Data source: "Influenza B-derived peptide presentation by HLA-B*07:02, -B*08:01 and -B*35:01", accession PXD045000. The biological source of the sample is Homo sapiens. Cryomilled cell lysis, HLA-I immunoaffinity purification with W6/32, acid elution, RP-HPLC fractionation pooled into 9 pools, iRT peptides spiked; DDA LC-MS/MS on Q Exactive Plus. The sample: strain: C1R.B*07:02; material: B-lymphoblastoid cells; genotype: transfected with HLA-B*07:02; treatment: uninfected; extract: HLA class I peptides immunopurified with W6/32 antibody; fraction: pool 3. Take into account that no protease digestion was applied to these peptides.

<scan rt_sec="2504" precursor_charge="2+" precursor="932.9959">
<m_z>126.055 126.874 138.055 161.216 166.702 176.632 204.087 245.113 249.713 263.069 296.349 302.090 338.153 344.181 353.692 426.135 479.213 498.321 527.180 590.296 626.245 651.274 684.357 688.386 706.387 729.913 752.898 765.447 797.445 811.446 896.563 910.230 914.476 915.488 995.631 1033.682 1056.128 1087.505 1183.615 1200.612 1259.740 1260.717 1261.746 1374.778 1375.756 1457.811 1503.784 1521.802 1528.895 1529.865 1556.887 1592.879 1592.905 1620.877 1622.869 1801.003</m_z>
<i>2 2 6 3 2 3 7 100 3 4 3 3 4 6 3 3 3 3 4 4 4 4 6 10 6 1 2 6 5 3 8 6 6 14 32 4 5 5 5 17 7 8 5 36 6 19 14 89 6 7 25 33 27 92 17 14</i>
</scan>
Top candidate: LRKGINTLVTYDM[Oxidation]VPE
Posterior probability: 0.90
Chemical formula: C82H137N21O26S | Precursor mass error: +0.4 ppm | Cleavages seen: 6 of 15 | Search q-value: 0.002 | Protein match: Cytochrome c oxidase subunit 5A, mitochondrial (COX5A, P20674) | Position in protein: 70-85 | Taxon: Homo sapiens | Neutral mass: 1863.977 Da | Residues whose order the peaks leave open: L1-L8, T10-Y11, P15-E16
Explained peaks: 245.113 -> y2, 263.069 -> int. DM[Oxidation], 344.181 -> y3, 426.135 -> int. YDM[Oxidation], 479.213 -> int. VTYD, 498.321 -> b9^2, 527.180 -> int. TYDM[Oxidation], 752.898 -> b13-17^2, 896.563 -> b8, 995.631 -> b9, 1259.740 -> b11, 1374.778 -> b12, 1457.811 -> b13-64, 1503.784 -> b13-18, 1521.802 -> b13, 1592.879 -> a14, 1620.877 -> b14